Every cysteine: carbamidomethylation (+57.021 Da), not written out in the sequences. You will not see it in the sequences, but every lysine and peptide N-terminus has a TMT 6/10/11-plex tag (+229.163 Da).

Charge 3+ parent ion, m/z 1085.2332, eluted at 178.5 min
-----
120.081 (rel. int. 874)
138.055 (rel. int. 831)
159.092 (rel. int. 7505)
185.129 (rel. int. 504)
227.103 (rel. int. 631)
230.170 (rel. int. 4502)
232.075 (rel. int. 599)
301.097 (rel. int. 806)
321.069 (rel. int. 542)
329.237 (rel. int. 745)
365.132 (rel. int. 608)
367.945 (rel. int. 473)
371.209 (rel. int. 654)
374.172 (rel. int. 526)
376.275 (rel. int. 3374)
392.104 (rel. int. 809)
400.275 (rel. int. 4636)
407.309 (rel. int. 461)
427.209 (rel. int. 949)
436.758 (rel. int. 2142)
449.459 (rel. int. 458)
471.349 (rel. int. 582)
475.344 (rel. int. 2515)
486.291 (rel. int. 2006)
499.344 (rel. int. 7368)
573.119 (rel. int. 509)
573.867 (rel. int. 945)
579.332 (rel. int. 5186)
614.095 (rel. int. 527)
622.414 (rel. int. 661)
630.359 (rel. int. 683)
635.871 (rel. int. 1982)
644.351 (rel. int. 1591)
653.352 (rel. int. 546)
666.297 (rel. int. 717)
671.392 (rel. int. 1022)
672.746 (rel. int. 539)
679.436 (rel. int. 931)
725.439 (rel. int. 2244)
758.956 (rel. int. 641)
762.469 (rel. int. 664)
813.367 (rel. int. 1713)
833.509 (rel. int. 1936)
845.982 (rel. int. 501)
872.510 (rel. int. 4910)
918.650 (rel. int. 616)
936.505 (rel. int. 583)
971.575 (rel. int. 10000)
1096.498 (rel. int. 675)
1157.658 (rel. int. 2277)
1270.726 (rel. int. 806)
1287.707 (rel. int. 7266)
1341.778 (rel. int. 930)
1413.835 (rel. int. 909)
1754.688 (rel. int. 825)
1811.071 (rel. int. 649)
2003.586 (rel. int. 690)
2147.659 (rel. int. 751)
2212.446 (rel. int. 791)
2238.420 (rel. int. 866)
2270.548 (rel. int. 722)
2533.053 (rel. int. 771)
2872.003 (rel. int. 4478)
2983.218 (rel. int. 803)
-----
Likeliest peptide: VAVPEFVWLAACCAVPGGGWAM[Oxidation]GFVK, 0.98
Modifications: oxidation on M22
Mass error: +2.6 ppm
Bonds covered: 13 of 25
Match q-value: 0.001
Species: Homo sapiens
Precursor neutral mass: 3252.678 Da
Annotation:
| m/z | ion |
|---|---|
| 120.081 | immonium F |
| 159.092 | immonium W |
| 185.129 | internal LA |
| 227.103 | internal PE |
| 230.170 | intact tag |
| 232.075 | internal AC |
| 321.069 | internal CC |
| 329.237 | b1 |
| 371.209 | internal WLA |
| 374.172 | internal PEF |
| 376.275 | y1 |
| 392.104 | internal ACC |
| 400.275 | b2 |
| 471.349 | a3 |
| 475.344 | y2 |
| 499.344 | b3 |
| 622.414 | y3 |
| 679.436 | y4 |
| 725.439 | b5 |
| 762.469 | y5-CH4SO |
| 833.509 | y6-CH4SO |
| 872.510 | b6 |
| 971.575 | b7 |
| 1157.658 | b8 |
| 1270.726 | b9 |
| 1287.707 | y11-CH4SO |
| 1341.778 | b10 |

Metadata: The origin of the sample is Homo sapiens. Recorded for this sample: material: lung tissue; clinical group: never-smoker lung adenocarcinoma without EGFR or ALK alteration; extract: tryptic peptides, high-pH reversed-phase fraction, global proteome; fraction: 7. Enzyme used for proteolysis: trypsin. Acquisition: HCD on Q Exactive.